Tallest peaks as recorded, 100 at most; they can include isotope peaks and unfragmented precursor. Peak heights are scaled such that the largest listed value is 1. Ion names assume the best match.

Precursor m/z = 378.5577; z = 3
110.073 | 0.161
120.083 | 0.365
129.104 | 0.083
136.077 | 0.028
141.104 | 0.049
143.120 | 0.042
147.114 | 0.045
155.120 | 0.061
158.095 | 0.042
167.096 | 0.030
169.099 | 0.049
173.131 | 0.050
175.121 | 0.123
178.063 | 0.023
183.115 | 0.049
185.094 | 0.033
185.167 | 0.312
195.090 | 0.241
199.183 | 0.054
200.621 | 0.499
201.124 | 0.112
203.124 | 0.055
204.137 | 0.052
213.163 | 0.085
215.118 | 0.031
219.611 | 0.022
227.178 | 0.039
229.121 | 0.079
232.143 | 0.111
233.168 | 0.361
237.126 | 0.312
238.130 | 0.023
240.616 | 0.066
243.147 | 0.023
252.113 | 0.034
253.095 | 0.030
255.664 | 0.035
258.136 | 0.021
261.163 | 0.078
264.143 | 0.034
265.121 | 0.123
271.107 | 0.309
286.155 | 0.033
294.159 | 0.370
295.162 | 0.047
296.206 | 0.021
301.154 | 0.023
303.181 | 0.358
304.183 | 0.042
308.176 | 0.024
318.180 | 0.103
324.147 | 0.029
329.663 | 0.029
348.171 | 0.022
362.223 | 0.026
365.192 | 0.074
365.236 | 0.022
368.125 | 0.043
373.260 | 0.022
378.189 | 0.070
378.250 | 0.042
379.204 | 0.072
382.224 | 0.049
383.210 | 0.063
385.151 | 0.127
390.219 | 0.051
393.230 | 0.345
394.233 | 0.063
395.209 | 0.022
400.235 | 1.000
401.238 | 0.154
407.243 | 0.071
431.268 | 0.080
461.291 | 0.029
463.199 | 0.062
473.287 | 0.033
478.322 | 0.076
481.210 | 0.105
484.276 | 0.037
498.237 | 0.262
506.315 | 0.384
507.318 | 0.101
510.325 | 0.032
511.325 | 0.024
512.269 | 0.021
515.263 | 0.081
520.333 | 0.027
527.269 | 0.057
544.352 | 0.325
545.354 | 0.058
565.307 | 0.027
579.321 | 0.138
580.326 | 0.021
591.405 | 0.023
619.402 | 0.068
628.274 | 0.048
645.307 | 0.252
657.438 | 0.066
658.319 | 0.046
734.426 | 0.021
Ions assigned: 110.073 [imm H], 141.104 [int(PA-CO)], 158.095 [y1-NH3], 167.096 [a2], 169.099 [int(PA)], 175.121 [y1], 185.167 [int(VL-CO)], 195.090 [b2], 199.183 [int(LL-CO)], 200.621 [y4^2], 201.124 [y4^2+i], 213.163 [int(VL)], 215.118 [y2-NH3], 227.178 [int(LL)], 229.121 [int(LD)], 232.143 [y2], 258.136 [y5^2], 286.155 [y3-NH3], 294.159 [b3], 295.162 [b3+i], 303.181 [y3], 304.183 [y3+i], 365.236 [a4], 382.224 [y4-H2O], 383.210 [y4-NH3], 393.230 [b4], 394.233 [b4+i], 400.235 [y4], 401.238 [y4+i], 407.243 [b8-H2O^2], 478.322 [a5], 498.237 [y5-NH3], 506.315 [b5], 507.318 [b5+i], 515.263 [y5], 591.405 [a6], 619.402 [b6], 734.426 [b7]
Candidates, best first:
* GHVVLLDPAGR | 99%
Modified residues: none
Molecular formula: C50H84N16O14
Explained intensity: 55%
Backbone bonds with an ion: 9 of 10
Stretches of unproven order: G1-H2

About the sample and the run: Experimental condition: material: bacterial cells; medium: meat simulation medium; time: exponential growth phase. Protease used: trypsin. Which instrument and fragmentation? Q Exactive HF-X and HCD.